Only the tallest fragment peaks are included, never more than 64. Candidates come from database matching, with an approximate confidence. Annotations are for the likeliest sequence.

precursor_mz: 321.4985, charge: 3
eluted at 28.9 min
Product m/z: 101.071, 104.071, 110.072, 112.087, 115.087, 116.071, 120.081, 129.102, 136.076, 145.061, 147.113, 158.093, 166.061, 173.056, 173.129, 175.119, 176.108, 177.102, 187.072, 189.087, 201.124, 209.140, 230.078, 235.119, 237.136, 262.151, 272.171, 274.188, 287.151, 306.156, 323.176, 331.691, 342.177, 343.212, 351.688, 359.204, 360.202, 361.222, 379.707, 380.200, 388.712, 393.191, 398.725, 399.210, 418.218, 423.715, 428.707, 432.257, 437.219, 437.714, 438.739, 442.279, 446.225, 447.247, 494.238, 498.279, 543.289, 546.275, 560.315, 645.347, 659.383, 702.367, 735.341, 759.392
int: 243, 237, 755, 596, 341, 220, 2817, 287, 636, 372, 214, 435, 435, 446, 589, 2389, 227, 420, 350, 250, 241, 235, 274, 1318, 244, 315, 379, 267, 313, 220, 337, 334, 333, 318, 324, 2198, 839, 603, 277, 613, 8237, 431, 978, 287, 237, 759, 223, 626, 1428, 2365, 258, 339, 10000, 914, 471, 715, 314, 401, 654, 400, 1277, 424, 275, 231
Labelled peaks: 112.09 imm. R-NH3 | 120.08 imm. F | 145.06 internal DG-CO | 158.09 y1-NH3 | 173.06 internal DG | 175.12 y1 | 187.07 b2 | 230.08 internal DGG | 262.15 y2 | 323.18 y5-NH3^2+ | 331.69 y5^2+ | 342.18 y3-NH3 | 351.69 y6-NH3^2+ | 359.20 y3 | 360.20 y6^2+ | 379.71 y7-H2O^2+ | 380.20 y7-NH3^2+ | 388.71 y7^2+ | 418.22 internal GGFR | 437.22 y8-H2O^2+ | 437.71 y8-NH3^2+ | 446.23 y8^2+ | 498.28 y4-NH3 | 645.35 y5-NH3 | 702.37 y6-NH3 | 759.39 y7-NH3
Top candidate: ADGGFRPSR (high)
Mods: none
Mass error: +0.7 ppm
Explained intensity: 68%
Protein's organism: Homo sapiens
Measured neutral mass: 961.474 Da

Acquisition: The sample was obtained from Homo sapiens. The sample: method: Q Exactive, LC-MS/MS. Digested with trypsin. How were the ions fragmented? By HCD.